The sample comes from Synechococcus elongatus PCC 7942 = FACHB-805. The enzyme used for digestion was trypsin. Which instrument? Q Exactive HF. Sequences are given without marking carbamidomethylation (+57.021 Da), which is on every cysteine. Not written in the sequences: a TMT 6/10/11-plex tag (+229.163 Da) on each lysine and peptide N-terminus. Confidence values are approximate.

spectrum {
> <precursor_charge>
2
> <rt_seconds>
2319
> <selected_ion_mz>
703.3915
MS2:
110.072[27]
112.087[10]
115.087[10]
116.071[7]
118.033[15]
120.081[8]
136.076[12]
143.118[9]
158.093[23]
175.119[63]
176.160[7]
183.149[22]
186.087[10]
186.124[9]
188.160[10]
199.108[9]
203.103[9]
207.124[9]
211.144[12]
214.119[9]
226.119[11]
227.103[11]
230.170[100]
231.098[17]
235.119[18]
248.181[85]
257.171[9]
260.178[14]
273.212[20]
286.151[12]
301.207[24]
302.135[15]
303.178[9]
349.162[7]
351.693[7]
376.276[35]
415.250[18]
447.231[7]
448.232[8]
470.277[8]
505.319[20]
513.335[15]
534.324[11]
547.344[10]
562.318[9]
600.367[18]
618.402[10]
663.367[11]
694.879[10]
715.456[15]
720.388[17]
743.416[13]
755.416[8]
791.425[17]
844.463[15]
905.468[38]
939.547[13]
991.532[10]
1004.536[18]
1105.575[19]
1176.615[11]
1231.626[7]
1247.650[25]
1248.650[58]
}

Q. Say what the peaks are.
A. 112.087 = imm(R-NH3), 120.081 = imm(F), 158.093 = y1-NH3, 175.119 = y1, 230.170 = tag ion, 273.212 = a1, 286.151 = y3-NH3, 301.207 = b1, 303.178 = y3, 415.250 = b2, 534.324 = a3, 562.318 = b3, 663.367 = b4, 694.879 = parent-NH3 2+, 720.388 = b5, 743.416 = y8, 791.425 = b6, 844.463 = y9, 905.468 = b7, 991.532 = y10, 1004.536 = b8, 1105.575 = y11

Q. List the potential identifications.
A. ANFTGANVVGAR 99%

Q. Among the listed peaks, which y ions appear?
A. y1, y3, y8, y9, y10 and y11.

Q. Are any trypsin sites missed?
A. Count: 0.

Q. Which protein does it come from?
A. Pentapeptide repeat (Synpcc7942_0415, Q31R72), residues 288 to 299.